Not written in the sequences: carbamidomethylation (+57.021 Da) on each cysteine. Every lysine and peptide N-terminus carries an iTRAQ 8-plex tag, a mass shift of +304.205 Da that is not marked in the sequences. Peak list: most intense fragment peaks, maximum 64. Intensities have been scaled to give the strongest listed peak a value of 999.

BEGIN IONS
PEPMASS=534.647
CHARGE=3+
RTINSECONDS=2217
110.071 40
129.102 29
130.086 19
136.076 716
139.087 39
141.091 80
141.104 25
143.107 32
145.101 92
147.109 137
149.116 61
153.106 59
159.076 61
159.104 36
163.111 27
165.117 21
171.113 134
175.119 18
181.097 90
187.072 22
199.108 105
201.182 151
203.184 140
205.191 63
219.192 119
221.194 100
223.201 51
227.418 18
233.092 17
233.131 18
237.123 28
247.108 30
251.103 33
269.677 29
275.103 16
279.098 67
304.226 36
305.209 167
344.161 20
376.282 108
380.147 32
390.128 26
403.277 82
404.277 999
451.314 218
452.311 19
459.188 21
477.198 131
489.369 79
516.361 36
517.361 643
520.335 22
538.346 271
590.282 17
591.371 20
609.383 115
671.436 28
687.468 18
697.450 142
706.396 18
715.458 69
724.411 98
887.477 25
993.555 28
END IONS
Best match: VLPTYDASK
Confidence: 99%
Close rivals: none
Mods: only the fixed ones
Chemical formula: C59[13C]14H120N16[15N]2O21
Intensity explained: 69%
Bond coverage: 7 of 8
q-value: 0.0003
Precursor neutral mass: 1600.919 Da
Residues whose order the peaks leave open: P3-T4
Marked peaks:
  136.076 imm Y
  159.076 int(AS)
  171.113 int(PT-CO)
  181.097 int(PT-H2O)
  187.072 int(DA)
  199.108 int(PT)
  251.103 int(YD-CO)
  269.677 y2 2+
  279.098 int(YD)
  305.209 intact tag
  376.282 a1
  404.277 b1
  451.314 y1
  489.369 a2
  517.361 b2
  520.335 y2-H2O
  538.346 y2
  591.371 y3-H2O
  609.383 y3
  687.468 a4
  697.450 b4-H2O
  706.396 y4-H2O
  715.458 b4
  724.411 y4
  887.477 y5
  993.555 b6

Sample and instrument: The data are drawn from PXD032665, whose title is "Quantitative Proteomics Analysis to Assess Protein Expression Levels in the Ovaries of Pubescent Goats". The biological material was derived from Capra hircus. For digestion, trypsin was used. The mass spectrometer used for acquisition was Q Exactive HF.